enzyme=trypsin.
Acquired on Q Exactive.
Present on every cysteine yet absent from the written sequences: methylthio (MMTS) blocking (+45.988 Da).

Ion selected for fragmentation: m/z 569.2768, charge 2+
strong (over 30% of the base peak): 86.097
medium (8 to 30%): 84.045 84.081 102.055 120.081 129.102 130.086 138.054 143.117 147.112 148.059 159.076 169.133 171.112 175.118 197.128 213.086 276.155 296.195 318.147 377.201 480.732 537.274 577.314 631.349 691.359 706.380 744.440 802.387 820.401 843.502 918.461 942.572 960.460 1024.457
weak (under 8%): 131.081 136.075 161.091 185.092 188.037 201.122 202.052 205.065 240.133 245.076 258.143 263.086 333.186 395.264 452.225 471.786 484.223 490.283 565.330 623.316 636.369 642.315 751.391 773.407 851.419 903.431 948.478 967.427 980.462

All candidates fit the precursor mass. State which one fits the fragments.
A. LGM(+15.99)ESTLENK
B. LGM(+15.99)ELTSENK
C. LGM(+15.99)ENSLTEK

Final answer: C, LGM(+15.99)ENSLTEK. How many b and y ions does each candidate match? 8 for A, 8 for B and 12 for C.

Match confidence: firm, 99%
Fragment annotation:
84.045 → E-18 immonium
84.081 → K-17 immonium
86.097 → L/I immonium
102.055 → E immonium
129.102 → y1-18
130.086 → y1-17
143.117 → a2
147.112 → y1
171.112 → b2
201.122 → int. SL
205.065 → int. GM(+15.99)
258.143 → y2-18
276.155 → y2
318.147 → b3
377.201 → y3
452.225 → y8-64(2+)
484.223 → y8(2+)
490.283 → y4
537.274 → precursor-64(2+)
577.314 → y5
691.359 → y6
802.387 → y7-18
820.401 → y7
960.460 → y9-64
967.427 → y8
1024.457 → y9